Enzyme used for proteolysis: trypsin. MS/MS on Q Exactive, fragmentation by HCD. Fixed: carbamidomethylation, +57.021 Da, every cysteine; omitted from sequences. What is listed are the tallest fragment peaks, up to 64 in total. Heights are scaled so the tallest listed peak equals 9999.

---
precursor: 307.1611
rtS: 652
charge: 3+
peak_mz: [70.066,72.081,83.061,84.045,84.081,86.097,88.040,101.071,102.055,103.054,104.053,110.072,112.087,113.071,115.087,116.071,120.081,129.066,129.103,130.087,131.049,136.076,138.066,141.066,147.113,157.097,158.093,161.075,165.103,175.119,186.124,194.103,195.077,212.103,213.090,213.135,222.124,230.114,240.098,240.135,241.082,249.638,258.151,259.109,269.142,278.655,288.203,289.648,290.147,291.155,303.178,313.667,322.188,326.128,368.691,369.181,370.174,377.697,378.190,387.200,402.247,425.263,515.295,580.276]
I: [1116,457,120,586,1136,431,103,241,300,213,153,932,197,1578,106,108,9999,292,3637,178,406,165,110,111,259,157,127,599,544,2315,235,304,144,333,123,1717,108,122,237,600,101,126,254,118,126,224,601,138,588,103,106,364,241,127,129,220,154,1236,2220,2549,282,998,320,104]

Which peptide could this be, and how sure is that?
{"FQEKPDR": 0.98}

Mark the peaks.
imm(P) (70.07) | imm(E-18) (84.05) | imm(K-17) (84.08) | imm(D) (88.04) | imm(Q) (101.07) | imm(E) (102.06) | imm(R-17) (112.09) | imm(F) (120.08) | y1-17 (158.09) | y1 (175.12) | y3^2 (194.10) | y4-17^2 (249.64) | y4^2 (258.15) | b2-17 (259.11) | y2 (290.15) | y5-18^2 (313.67) | y3-17 (370.17) | y6-18^2 (377.70) | y6-17^2 (378.19) | y3 (387.20) | y4 (515.30)

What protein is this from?
Secernin-1 (Scrn1, Q9CZC8), residues 337 to 343.